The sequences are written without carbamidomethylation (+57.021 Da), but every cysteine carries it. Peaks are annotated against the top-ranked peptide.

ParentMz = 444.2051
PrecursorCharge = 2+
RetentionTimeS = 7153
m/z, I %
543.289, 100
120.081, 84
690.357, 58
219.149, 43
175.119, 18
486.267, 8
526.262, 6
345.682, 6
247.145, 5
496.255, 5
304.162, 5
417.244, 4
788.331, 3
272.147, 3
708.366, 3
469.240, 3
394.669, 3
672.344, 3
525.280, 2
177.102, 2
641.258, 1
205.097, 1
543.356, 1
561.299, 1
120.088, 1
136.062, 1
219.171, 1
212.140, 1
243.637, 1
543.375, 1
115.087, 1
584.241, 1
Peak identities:
175.119	y1
417.244	y3
641.258	y5
788.331	y6
394.669	y6(2+)
247.145	b2
304.162	b3
584.241	b5
243.637	y4-98(2+)
543.289	y5-98
272.147	y5-98(2+)
690.357	y6-98
345.682	y6-98(2+)
486.267	b5-98
219.149	a2
177.102	internal FG-28
205.097	internal FG
120.081	Imm-F
Leading candidate: VFGS(+79.97)LER (0.99)
Modifications: phosphorylation on S4
Chemical formula: C36H59N10O14P
Error: +0.7 ppm
Backbone bonds with an ion: 6 of 6
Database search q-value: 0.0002
Neutral mass: 886.396 Da
Order not shown by the fragments: none

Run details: The sample was sourced from Homo sapiens. Sample details: health: multiple myeloma; strain: AMO-1; extract: phosphopeptide enrichment (Fe3+-IMAC). Protein cleavage by trypsin. Fragmentation by HCD; spectra measured on Q Exactive Plus.